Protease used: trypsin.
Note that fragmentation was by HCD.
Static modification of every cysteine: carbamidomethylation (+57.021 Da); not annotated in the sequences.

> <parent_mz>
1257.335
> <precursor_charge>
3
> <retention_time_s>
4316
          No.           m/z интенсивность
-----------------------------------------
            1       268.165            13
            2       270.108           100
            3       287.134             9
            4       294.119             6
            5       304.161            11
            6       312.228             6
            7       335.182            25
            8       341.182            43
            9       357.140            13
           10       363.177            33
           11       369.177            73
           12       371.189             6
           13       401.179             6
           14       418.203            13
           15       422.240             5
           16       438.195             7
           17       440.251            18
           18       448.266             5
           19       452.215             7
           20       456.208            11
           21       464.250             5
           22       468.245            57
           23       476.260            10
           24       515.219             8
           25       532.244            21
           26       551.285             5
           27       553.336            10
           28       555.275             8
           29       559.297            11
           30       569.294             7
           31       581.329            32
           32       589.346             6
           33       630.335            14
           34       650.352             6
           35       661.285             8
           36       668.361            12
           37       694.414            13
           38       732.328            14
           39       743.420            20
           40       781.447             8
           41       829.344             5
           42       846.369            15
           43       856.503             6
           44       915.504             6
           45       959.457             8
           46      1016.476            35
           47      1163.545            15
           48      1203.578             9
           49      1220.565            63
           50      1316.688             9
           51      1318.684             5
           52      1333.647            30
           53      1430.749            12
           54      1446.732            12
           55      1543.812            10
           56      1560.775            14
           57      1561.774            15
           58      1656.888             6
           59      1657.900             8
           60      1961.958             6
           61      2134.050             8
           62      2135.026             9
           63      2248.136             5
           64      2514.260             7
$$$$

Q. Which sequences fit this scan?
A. LSPGDVVIIPAGHPVAITASSNLNLLGFGINAENNER (confidence 0.99)

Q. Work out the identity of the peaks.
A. 304.161 -> y2 | 418.203 -> y3 | 532.244 -> y4 | 661.285 -> y5 | 732.328 -> y6 | 846.369 -> y7 | 959.457 -> y8 | 1016.476 -> y9 | 1163.545 -> y10 | 1220.565 -> y11 | 1333.647 -> y12 | 1446.732 -> y13 | 1560.775 -> y14 | 1961.958 -> y18 | 2134.050 -> y20 | 569.294 -> b6 | 668.361 -> b7 | 781.447 -> b8 | 287.134 -> y2-NH3 | 401.179 -> y3-NH3 | 515.219 -> y4-NH3 | 829.344 -> y7-NH3 | 452.215 -> b5-H2O | 551.285 -> b6-H2O | 650.352 -> b7-H2O | 268.165 -> int. PVA | 270.108 -> int. PGD | 312.228 -> int. VVI | 357.140 -> int. SPGD | 363.177 -> int. PAGH | 369.177 -> int. PGDV | 468.245 -> int. PGDVV | 553.336 -> int. PVAITA | 559.297 -> int. PAGHPV | 581.329 -> int. PGDVVI | 1561.774 -> y14 isotope

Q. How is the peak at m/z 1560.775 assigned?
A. The ion y14 gives the peak at m/z 1560.775; it corresponds to the last 14 residues (NLLGFGINAENNER), charge 1+.

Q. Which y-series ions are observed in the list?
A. y2, y3, y4, y5, y6, y7, y8, y9, y10, y11, y12, y13, y14, y18 and y20.

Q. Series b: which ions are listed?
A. b6, b7 and b8.

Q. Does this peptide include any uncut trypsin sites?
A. Missed sites: 0.